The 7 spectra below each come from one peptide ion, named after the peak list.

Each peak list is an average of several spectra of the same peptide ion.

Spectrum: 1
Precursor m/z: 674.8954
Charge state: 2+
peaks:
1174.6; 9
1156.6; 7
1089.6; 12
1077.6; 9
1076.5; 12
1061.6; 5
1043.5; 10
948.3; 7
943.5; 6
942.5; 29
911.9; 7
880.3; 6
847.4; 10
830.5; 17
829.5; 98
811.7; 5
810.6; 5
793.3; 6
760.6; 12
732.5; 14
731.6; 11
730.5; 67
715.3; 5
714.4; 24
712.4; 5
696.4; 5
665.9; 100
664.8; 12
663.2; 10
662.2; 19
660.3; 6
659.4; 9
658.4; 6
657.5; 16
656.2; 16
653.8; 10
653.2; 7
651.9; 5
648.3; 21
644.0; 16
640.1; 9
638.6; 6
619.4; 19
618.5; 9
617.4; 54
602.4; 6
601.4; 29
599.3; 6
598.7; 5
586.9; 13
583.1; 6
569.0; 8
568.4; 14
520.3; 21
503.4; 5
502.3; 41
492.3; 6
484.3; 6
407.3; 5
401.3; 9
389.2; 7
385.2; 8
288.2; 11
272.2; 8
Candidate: TGTFIVLDTILR (secure)
Monoisotopic mass: 1347.7762 Da
Protein: Tyrosine-protein phosphatase 1 (pyp1, P27574)
Ions assigned:
288.2  y2 +LR
401.3  y3 +I
502.3  y4 +T
617.4  y5 +D
730.5  y6 +L
829.5  y7 +V
942.5  y8 +I
1089.6  y9 +F
407.3  b4
520.3  b5 +I
619.4  b6 +V
732.5  b7 +L
847.4  b8 +D
1061.6  b10 +TI
1174.6  b11 +L
484.3  y4-18
599.3  y5-18
712.4  y6-18
586.9  y10-18^2
389.2  b4-18
601.4  b6-18
714.4  b7-18
1043.5  b10-18
1156.6  b11-18
492.3  a5
665.9  parent-18^2
503.4  y4 isotope
602.4  b6-18 isotope
618.5  y5 isotope
715.3  b7-18 isotope
731.6  y6 isotope
830.5  y7 isotope
943.5  y8 isotope

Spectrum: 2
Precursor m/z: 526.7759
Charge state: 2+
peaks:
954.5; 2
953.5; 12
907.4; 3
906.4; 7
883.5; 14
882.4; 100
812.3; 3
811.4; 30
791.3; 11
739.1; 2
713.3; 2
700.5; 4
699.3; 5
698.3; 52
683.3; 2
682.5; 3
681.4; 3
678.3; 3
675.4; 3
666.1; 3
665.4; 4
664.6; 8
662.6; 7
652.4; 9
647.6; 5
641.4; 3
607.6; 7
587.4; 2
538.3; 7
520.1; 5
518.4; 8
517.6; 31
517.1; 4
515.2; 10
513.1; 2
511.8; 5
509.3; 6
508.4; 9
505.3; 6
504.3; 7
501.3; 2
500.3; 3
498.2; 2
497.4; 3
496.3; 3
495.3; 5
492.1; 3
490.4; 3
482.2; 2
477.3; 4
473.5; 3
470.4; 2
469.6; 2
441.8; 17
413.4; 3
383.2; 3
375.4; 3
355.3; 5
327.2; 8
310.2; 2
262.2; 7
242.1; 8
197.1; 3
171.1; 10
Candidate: VAALC[Carbamidomethyl]YLDK (secure)
Monoisotopic mass: 1051.5372 Da
Protein: Signal recognition particle subunit srp72 (srp72, O59787)
Ions assigned:
262.2  y2 +DK
538.3  y4 +YL
698.3  y5 +C[Carbamidomethyl]
811.4  y6 +L
882.4  y7 +A
441.8  y7^2
953.5  y8 +A
171.1  b2 +VA
242.1  b3 +A
355.3  b4 +L
515.2  b5 +C[Carbamidomethyl]
678.3  b6 +Y
791.3  b7 +L
906.4  b8 +D
327.2  a4
517.6  parent-18^2
699.3  y5 isotope
812.3  y6 isotope
883.5  y7 isotope
907.4  b8 isotope
954.5  y8 isotope

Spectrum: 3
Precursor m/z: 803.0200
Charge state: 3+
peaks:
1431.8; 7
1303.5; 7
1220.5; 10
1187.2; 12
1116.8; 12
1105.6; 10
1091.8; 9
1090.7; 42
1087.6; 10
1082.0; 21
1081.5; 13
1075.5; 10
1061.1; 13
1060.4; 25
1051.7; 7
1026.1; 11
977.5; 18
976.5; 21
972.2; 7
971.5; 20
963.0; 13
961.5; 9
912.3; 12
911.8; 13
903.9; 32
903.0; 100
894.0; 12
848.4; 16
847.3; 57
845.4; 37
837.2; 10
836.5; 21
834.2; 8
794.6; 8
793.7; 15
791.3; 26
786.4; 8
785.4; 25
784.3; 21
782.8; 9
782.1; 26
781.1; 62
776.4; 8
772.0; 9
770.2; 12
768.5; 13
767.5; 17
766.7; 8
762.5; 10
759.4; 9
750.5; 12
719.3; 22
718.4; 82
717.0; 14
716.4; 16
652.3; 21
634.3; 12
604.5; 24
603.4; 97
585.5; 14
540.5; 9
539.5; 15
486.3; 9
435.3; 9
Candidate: VQEEVKEESEDEEEDPAM[Oxidation]LR (secure)
Monoisotopic mass: 2406.0380 Da
Protein: Zuotin (zuo1, Q9Y7I8)
Ions assigned:
435.3  y3 +M[Oxidation]LR
603.4  y5 +PA
718.4  y6 +D
847.3  y7 +E
976.5  y8 +E
1105.6  y9 +E
1220.5  y10 +D
911.8  y15^2
961.5  y16^2 +V
1026.1  y17^2 +E
1090.7  y18^2 +E
486.3  b4
971.5  b8
1431.8  b12
716.4  b12^2
781.1  b13^2 +E
845.4  b14^2 +E
903.0  b15^2 +D
1060.4  b18^2 +PAM[Oxidation]
772.0  b13-18^2
836.5  b14-18^2
894.0  b15-18^2
1051.7  b18-18^2
604.5  y5 isotope
719.3  y6 isotope
848.4  y7 isotope

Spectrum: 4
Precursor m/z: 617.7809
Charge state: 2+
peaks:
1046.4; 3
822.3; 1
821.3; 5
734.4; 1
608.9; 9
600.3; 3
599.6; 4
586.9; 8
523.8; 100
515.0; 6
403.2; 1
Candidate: TSPQSSEDAANK (probable)
Monoisotopic mass: 1233.5473 Da
Protein: Lon protease homolog, mitochondrial (pim1, Q09769)
Ions assigned:
403.2  y4
821.3  y8
1046.4  y10 +PQ
523.8  y10^2
608.9  parent-18^2
822.3  y8 isotope

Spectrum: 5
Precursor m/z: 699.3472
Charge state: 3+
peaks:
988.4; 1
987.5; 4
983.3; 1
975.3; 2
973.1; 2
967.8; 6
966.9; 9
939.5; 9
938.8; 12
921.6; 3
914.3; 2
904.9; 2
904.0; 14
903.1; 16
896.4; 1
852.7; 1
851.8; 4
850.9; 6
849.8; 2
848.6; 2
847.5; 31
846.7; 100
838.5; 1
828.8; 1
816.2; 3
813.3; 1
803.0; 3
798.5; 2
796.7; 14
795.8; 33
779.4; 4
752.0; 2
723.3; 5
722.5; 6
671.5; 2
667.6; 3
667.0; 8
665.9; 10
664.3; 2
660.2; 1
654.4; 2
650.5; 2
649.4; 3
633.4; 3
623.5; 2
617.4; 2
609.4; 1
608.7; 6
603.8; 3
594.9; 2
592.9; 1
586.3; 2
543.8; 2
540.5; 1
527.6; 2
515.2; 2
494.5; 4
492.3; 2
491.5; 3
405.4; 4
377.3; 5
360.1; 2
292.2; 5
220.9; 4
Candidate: YGAITFLDEVHAVGMYGPR (secure)
Monoisotopic mass: 2095.0197 Da
Protein: 5-aminolevulinate synthase, mitochondrial (hem1, O14092)
Ions assigned:
779.4  y7
987.5  y9 +HA
494.5  y9^2
543.8  y10^2 +V
665.9  y12^2 +DE
722.5  y13^2 +L
795.8  y14^2 +F
846.7  y15^2 +T
903.1  y16^2 +I
938.8  y17^2 +A
966.9  y18^2 +G
292.2  b3 +YGA
405.4  b4 +I
803.0  b15^2
988.4  y9 isotope

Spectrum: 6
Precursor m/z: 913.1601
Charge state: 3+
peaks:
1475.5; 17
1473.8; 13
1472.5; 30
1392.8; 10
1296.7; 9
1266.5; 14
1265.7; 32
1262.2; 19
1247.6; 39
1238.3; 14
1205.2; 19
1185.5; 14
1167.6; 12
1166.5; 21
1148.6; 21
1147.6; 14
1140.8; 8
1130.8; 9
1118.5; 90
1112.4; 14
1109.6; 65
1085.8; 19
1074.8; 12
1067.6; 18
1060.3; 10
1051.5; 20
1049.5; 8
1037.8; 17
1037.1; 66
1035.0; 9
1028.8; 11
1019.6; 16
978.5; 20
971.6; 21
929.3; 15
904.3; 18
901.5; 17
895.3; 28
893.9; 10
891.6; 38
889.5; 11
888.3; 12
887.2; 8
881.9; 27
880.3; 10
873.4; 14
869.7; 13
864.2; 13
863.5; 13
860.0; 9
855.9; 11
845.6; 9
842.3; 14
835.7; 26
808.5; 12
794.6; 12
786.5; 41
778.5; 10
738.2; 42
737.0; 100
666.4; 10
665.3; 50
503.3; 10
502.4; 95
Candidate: TINPAATLVGEVVPLDQLQLYPEEK (secure)
Monoisotopic mass: 2736.4586 Da
Protein: Ubiquitin carboxyl-terminal hydrolase 5 (ubp5, Q09879)
Ions assigned:
502.4  y4
665.3  y5 +Y
778.5  y6 +L
1019.6  y8 +LQ
1147.6  y9 +Q
737.0  y12^2 +PLD
786.5  y13^2 +V
929.3  y16^2 +GEV
978.5  y17^2 +V
1035.0  y18^2 +L
1085.8  y19^2 +T
1205.2  y22^2 +PAA
1262.2  y23^2 +N
1067.6  b11
1166.5  b12 +V
1265.7  b13 +V
860.0  b17^2
1037.1  b20^2 +LQL
1118.5  b21^2 +Y
891.6  y15-18^2
863.5  b9-18
1049.5  b11-18
971.6  b19-18^2
1109.6  b21-18^2
503.3  y4 isotope
666.4  y5 isotope
1167.6  b12 isotope
1266.5  b13 isotope

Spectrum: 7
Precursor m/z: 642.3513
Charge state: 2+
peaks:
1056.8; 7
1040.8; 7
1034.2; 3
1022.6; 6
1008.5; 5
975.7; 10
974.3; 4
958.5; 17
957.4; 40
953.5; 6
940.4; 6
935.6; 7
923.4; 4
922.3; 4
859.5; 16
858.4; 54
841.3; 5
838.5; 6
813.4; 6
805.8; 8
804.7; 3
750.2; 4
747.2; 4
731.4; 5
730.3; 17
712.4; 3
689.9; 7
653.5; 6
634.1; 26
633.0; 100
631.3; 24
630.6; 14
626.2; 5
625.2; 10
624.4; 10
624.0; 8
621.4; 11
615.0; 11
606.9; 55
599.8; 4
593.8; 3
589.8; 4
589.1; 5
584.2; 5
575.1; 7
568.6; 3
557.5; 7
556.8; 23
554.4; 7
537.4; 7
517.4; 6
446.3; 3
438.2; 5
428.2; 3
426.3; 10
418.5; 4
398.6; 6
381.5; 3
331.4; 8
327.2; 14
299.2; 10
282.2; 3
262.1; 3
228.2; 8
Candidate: VGAVVQVNADSPK (secure)
Monoisotopic mass: 1282.6881 Da
Protein: Putative tRNA pseudouridine synthase C16C4.06c (SPCC16C4.06c, O74451)
Ions assigned:
331.4  y3 +SPK
446.3  y4 +D
517.4  y5 +A
631.3  y6 +N
730.3  y7 +V
858.4  y8 +Q
957.4  y9 +V
228.2  b3 +VGA
327.2  b4 +V
426.3  b5 +V
554.4  b6 +Q
653.5  b7 +V
838.5  b9 +NA
953.5  b10 +D
428.2  y4-18
712.4  y7-18
940.4  y9-17
537.4  b6-17
935.6  b10-18
1022.6  b11-18
299.2  a4
633.0  parent-18^2
731.4  y7 isotope
859.5  y8 isotope
958.5  y9 isotope

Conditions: The sample is from Schizosaccharomyces pombe. Fragment ions were generated by CID. Fragment masses are of low resolution, good to about 0.5 m/z.